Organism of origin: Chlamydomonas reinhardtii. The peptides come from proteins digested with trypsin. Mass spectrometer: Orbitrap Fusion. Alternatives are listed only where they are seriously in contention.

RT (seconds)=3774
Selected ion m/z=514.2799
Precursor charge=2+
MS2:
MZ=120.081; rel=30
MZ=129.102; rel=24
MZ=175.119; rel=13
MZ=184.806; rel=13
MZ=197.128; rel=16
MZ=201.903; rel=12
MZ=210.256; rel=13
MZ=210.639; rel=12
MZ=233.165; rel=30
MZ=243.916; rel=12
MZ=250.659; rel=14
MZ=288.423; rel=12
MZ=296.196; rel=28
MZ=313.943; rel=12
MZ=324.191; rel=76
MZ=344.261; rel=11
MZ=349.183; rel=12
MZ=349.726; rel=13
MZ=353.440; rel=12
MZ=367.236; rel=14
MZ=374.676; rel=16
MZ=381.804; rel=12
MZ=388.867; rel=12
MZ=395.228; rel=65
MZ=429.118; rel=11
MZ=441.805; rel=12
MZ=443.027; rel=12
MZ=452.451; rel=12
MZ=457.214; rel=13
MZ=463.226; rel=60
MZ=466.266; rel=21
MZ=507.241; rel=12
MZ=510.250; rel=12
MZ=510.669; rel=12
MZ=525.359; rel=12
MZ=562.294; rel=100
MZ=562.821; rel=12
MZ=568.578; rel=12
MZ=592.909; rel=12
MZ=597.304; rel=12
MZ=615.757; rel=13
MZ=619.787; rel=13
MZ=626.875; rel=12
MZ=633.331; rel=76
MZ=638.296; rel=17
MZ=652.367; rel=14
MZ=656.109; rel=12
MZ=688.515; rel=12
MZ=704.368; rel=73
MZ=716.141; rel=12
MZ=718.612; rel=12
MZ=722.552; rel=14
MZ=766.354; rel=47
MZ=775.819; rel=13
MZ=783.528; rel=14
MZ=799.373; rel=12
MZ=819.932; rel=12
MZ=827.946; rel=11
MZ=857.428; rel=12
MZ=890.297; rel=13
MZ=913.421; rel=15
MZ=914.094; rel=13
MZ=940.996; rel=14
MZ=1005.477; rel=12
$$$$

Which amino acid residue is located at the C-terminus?
R, arginine.

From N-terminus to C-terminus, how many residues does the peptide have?
The peptide is 10 residues long.

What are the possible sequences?
[-17.0265]-QLVAAVNSSR - high

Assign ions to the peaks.
175.119 y1, 197.128 a2, 296.196 a3, 324.191 b3, 349.183 y3, 367.236 a4, 395.228 b4, 463.226 y4, 466.266 b5, 562.294 y5, 633.331 y6, 704.368 y7

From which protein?
Uncharacterized protein (CHLRE_09g396438v5, A0A2K3DEL6), residues 1737 to 1746.

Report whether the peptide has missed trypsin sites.
No.

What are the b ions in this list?
b3, b4 and b5.